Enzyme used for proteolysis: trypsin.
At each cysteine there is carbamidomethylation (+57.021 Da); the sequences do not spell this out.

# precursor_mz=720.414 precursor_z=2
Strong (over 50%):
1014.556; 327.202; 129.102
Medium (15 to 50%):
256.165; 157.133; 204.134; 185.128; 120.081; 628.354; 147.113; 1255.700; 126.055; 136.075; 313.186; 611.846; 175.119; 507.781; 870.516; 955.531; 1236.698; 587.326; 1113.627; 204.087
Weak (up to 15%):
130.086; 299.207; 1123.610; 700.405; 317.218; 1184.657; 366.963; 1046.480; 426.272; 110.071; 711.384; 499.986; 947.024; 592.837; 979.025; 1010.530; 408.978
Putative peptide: AIAAVPSRDELLGK
P(correct): 0.99
Other contenders: none found
Mods: none
Calculated mass: 1438.8144 Da
Explained intensity: 67%
Bonds covered: 8 of 13
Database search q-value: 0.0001
Measured neutral mass: 1438.813 Da
Stretches of unproven order: A1-I2, P6-E10
Ion assignments: y1-18 129.10; y1-17 130.09; y1 147.11; a2 157.13; b2 185.13; y2 204.13; b3 256.17; y3-18 299.21; y3 317.22; b4 327.20; b5 426.27; y9(2+) 507.78; y11(2+) 592.84; y12(2+) 628.35; b10 1010.53; y9 1014.56; y10 1113.63; b11 1123.61; y11 1184.66; b12 1236.70; y12 1255.70